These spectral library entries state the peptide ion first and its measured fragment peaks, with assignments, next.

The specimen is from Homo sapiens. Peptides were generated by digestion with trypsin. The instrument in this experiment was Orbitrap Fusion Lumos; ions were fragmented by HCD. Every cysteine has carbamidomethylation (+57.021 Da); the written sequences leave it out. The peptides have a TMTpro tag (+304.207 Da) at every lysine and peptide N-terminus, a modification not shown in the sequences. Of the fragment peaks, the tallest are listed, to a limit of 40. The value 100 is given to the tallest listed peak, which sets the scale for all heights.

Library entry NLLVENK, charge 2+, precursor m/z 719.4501
Mz 178.407 Int 68
Mz 178.413 Int 8
Mz 230.170 Int 31
Mz 232.177 Int 9
Mz 233.180 Int 13
Mz 305.214 Int 28 whole tag
Mz 388.288 Int 13
Mz 418.299 Int 11
Mz 419.258 Int 43 b1
Mz 451.320 Int 39 y1
Mz 504.347 Int 15 a2
Mz 532.342 Int 47 b2
Mz 565.363 Int 41 y2
Mz 617.395 Int 10
Mz 645.426 Int 74 b3
Mz 694.406 Int 55 y3
Mz 708.422 Int 8
Mz 710.444 Int 12 precursor-H2O++
Mz 710.937 Int 35 precursor-NH3++
Mz 730.480 Int 9
Mz 744.494 Int 53 b4
Mz 793.474 Int 50 y4
Mz 873.536 Int 39 b5
Mz 906.558 Int 27 y5
Mz 987.580 Int 26 b6
Mz 1005.589 Int 12
Mz 1019.642 Int 19 y6
Mz 1133.684 Int 18
Mz 1205.718 Int 9
Mz 1208.728 Int 18
Mz 1259.735 Int 14
Mz 1263.744 Int 9
Mz 1264.752 Int 10
Mz 1265.750 Int 19
Mz 1275.764 Int 20
Mz 1276.759 Int 72
Mz 1277.755 Int 94
Mz 1280.766 Int 47
Mz 1281.769 Int 65
Mz 1282.774 Int 100
P(correct): 85%
Next best: NILVENK (15%)

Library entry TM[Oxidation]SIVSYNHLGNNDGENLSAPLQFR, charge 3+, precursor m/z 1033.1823
Mz 110.071 Int 51 Imm-H
Mz 175.119 Int 14 y1
Mz 178.405 Int 81
Mz 178.412 Int 65
Mz 226.118 Int 17
Mz 257.124 Int 19
Mz 354.177 Int 17
Mz 500.246 Int 50
Mz 587.349 Int 14
Mz 645.344 Int 28
Mz 658.385 Int 36
Mz 660.383 Int 65 y5
Mz 677.343 Int 30 b9++
Mz 689.415 Int 18 b4-CH4SO
Mz 731.419 Int 29 y6
Mz 753.413 Int 21 b4
Mz 788.484 Int 18 b5-CH4SO
Mz 818.452 Int 35 y7
Mz 852.482 Int 27 b5
Mz 931.535 Int 20 y8
Mz 939.514 Int 14 b6
Mz 941.965 Int 14
Mz 1006.176 Int 15
Mz 1006.510 Int 42
Mz 1011.849 Int 15 precursor-CH4SO+++
Mz 1012.185 Int 68
Mz 1027.843 Int 22
Mz 1039.586 Int 54
Mz 1045.579 Int 24 y9
Mz 1152.622 Int 33 b8-CH4SO
Mz 1216.620 Int 47 b8
Mz 1231.642 Int 73 y11
Mz 1346.670 Int 19 y12
Mz 1439.212 Int 15
Mz 1460.710 Int 19 y13
Mz 1574.756 Int 17 y14
Mz 1614.753 Int 18 y15-NH3
Mz 1631.776 Int 100 y15
Mz 1744.860 Int 31 y16
Mz 1745.864 Int 41 y16 13C
P(correct): 99%

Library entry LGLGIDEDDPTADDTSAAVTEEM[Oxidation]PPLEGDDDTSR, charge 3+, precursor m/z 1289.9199
Mz 138.055 Int 8
Mz 178.407 Int 100
Mz 178.414 Int 5
Mz 204.086 Int 6
Mz 274.092 Int 5
Mz 360.140 Int 4 TEE internal
Mz 363.198 Int 10 y3
Mz 385.172 Int 5 DPTA internal
Mz 418.299 Int 14 b1
Mz 475.320 Int 4 b2
Mz 478.225 Int 9 y4
Mz 500.199 Int 6 PTADD internal
Mz 552.743 Int 6 y10++
Mz 588.405 Int 10 b3
Mz 593.252 Int 9 y5
Mz 601.270 Int 22 y11++
Mz 645.426 Int 6 b4
Mz 758.510 Int 17 b5
Mz 765.300 Int 20 y7
Mz 873.536 Int 9 b6
Mz 894.342 Int 10 y8
Mz 917.440 Int 3
Mz 1002.579 Int 6 b7
Mz 1007.426 Int 6 y9
Mz 1104.479 Int 13 y10
Mz 1117.606 Int 12 b8
Mz 1183.521 Int 6 y11-H2O
Mz 1201.531 Int 61 y11
Mz 1214.622 Int 5 b9-H2O
Mz 1232.633 Int 46 b9
Mz 1348.569 Int 5 y12
Mz 1413.616 Int 4 y13-CH4SO
Mz 1430.733 Int 6 b11
Mz 1478.610 Int 4
Mz 1501.768 Int 5 b12
Mz 1616.799 Int 5 b13
Mz 1643.699 Int 8 y15-CH4SO
Mz 1707.695 Int 7 y15
Mz 1743.775 Int 4
Mz 1886.383 Int 4
P(correct): 99%